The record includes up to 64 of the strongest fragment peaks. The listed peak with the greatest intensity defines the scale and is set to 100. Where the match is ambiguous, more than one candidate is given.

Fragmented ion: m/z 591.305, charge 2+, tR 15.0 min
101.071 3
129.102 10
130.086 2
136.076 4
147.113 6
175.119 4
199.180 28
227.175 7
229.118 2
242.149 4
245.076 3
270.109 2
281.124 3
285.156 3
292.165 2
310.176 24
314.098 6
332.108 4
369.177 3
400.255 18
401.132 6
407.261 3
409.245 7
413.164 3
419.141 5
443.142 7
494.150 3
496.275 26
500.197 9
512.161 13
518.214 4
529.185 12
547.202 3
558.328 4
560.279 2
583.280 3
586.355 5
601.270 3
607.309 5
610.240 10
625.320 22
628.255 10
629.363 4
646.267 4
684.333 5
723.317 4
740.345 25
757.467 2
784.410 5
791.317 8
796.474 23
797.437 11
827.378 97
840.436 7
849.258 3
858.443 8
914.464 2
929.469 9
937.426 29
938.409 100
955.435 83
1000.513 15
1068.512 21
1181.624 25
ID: LLQSDESVYK - confident, 99%
Mods: none | Intensity explained: 66% | Bonds covered: 9 of 9 | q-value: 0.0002 | Protein match: Eukaryotic translation initiation factor 3 subunit K (CHLRE_12g515650v5, A8JHW7) | Protein positions: 83-92
Explained peaks: 147.113 y1, 310.176 y2, 409.245 y3, 496.275 y4, 625.320 y5, 740.345 y6, 827.378 y7, 955.435 y8, 1068.512 y9, 227.175 b2, 129.102 y1-H2O, 130.086 y1-NH3, 292.165 y2-H2O, 607.309 y5-H2O, 723.317 y6-NH3, 937.426 y8-H2O, 938.409 y8-NH3, 199.180 a2, 242.149 internal-LQ, 245.076 internal-DE, 314.098 internal-SDE-H2O, 332.108 internal-SDE, 419.141 internal-SDES, 101.071 Imm-Q, 136.076 Imm-Y

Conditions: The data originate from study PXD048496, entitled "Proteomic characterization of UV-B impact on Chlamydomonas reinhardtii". This sample is of Chlamydomonas reinhardtii origin. The sample: material: cells, membrane-enriched pellet; treatment: UV-B; time: 16 h; medium: High Salt Medium. The protease here was trypsin. Data were collected on Q Exactive HF.